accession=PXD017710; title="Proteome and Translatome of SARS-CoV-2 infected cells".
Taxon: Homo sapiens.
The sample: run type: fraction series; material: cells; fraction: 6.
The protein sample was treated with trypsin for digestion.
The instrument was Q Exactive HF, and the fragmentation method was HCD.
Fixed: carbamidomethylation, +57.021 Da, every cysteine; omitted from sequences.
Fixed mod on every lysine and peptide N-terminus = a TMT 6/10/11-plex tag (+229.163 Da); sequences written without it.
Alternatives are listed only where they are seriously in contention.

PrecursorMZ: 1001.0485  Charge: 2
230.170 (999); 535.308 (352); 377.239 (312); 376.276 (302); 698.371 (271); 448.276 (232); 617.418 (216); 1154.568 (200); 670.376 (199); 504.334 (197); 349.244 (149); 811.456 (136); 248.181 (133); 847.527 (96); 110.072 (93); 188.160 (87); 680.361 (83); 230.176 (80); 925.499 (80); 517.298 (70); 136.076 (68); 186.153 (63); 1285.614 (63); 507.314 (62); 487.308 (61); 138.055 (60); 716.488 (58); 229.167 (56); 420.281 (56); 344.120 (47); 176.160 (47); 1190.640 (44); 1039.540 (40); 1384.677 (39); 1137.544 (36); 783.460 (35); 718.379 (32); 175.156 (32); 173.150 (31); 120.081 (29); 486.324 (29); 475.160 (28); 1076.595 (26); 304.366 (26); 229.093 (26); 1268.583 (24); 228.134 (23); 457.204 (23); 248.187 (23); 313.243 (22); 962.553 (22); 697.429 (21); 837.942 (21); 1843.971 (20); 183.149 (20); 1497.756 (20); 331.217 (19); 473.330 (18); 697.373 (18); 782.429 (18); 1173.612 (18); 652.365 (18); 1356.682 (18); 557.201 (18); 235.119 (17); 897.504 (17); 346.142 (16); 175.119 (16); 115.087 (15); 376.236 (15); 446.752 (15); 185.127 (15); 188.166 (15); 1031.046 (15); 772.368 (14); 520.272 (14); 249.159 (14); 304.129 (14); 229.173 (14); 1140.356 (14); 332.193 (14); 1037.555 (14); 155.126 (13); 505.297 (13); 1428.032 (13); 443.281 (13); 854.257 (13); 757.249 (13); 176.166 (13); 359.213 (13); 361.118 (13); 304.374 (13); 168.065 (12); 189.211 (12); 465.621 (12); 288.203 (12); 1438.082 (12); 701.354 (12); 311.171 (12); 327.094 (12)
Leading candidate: FASYINNDMVLQK
Confidence: 99%
Elemental formula: C85[13C]8H147N19[15N]2O25S
Matched intensity: 78%
Cleavages seen: 12 of 12
Order taken from the database: none
Peak annotations: 230.170 whole tag | 535.308 b3 | 377.239 b1 | 376.276 y1 | 698.371 b4 | 448.276 b2 | 617.418 y3 | 1154.568 b8 | 670.376 a4 | 504.334 y2 | 349.244 a1 | 811.456 b5 | 847.527 y5 | 680.361 b4-H2O | 925.499 b6 | 517.298 b3-H2O | 136.076 imm. Y | 1285.614 b9 | 507.314 a3 | 487.308 y2-NH3 | 716.488 y4 | 420.281 a2 | 344.120 int. NND | 1190.640 y8 | 1039.540 b7 | 1384.677 b10 | 1137.544 b8-NH3 | 783.460 a5 | 120.081 imm. F | 486.324 y2-H2O | 475.160 int. NNDM | 1076.595 y7 | 229.093 int. NN | 1268.583 b9-NH3 | 228.134 int. IN | 457.204 int. INND | 962.553 y6 | 1497.756 b11 | 1173.612 y8-NH3 | 652.365 y9²⁺ | 1356.682 a10 | 897.504 a6 | 346.142 int. DMV | 361.118 int. NDM